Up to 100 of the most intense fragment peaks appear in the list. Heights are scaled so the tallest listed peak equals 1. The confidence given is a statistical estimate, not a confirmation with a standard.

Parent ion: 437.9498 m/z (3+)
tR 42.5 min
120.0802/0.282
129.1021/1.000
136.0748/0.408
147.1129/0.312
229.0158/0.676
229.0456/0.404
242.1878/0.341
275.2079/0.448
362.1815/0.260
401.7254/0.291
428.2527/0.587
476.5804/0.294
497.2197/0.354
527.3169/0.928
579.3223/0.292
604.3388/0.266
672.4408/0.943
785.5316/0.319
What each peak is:
- y1 +K, 147.1129
- y2 +K, 275.2079
- y6, 672.4408
- y7 +L, 785.5316
- b4, 428.2527
- b5 +V, 527.3169
- y1-H2O, 129.1021
- int. IK, 242.1878
Candidate sequences:
- KAEVVLGNIIKK	good, 90%
Calculated mass: 1310.8286 Da
Error: -0.8 ppm
Share of listed intensity explained: 58%
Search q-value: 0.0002
Measured neutral mass: 1310.828 Da

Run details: Species: Homo sapiens. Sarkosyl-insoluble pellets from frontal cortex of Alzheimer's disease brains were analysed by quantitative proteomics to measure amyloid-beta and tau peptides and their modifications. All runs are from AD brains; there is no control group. Experimental condition: material: frontal cortex; clinical group: Alzheimer's disease. Proteins were digested with Lys-N. Peptides were fragmented with HCD and the spectra were recorded on Orbitrap Eclipse.